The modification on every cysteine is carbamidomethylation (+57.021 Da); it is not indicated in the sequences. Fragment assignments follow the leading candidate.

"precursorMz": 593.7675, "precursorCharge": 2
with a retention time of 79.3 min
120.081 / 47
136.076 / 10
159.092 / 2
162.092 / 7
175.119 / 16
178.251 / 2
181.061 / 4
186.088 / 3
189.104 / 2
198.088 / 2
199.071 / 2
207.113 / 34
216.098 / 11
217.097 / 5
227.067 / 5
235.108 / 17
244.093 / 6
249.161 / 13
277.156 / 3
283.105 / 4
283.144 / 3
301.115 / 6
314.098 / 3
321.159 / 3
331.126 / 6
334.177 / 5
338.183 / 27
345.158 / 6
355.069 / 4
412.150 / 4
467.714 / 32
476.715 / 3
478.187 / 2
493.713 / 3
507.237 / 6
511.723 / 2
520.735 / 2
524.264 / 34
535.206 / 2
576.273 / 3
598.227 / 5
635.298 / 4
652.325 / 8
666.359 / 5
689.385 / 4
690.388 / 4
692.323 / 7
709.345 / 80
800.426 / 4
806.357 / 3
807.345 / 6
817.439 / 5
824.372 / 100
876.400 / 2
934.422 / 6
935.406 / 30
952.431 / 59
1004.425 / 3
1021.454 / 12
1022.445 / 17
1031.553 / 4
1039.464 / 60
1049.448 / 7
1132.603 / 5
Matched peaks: 120.081 (Imm-F); 136.076 (Imm-Y); 159.092 (Imm-W); 175.119 (y(1)); 186.088 (internal GQ); 198.088 (internal SQ-H2O); 207.113 (a(2)); 216.098 (internal SQ); 217.097 (b(2)-H2O); 235.108 (b(2)); 244.093 (internal QD); 301.115 (internal QDG); 321.159 (y(2)-NH3); 331.126 (internal SQD); 338.183 (y(2)); 345.158 (b(3)-H2O); 467.714 (y(7)-H2O^2+); 476.715 (y(7)^2+); 507.237 (y(3)-NH3); 511.723 (y(8)-NH3^2+); 524.264 (y(3)); 635.298 (y(4)-NH3); 652.325 (y(4)); 692.323 (y(5)-NH3); 709.345 (y(5)); 806.357 (y(6)-H2O); 807.345 (y(6)-NH3); 824.372 (y(6)); 934.422 (y(7)-H2O); 935.406 (y(7)-NH3); 952.431 (y(7)); 1021.454 (y(8)-H2O); 1022.445 (y(8)-NH3); 1039.464 (y(8))
Sequence: FSQDGQWYR
Confidence in the match: 0.99
Modifications: none
Elemental formula: C54H71N15O16
Monoisotopic mass: 1185.5203 Da
Explained intensity: 85%
Bond coverage: 8 of 8
Protein: Staphylococcal nuclease domain-containing protein 1 (tsn-1, Q19328)
Species: Caenorhabditis elegans
Neutral mass: 1185.520 Da

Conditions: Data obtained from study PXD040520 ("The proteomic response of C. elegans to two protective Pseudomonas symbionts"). The origin of the sample is Caenorhabditis elegans. The sample: material: whole body; genotype: wild type; treatment: Pseudomonas lurida MYb11; time: 12 h post L4 (young adult); medium: peptone-free medium plates. Enzymatic digestion was performed using trypsin. Instrument: Orbitrap Fusion Lumos (fragmentation by HCD).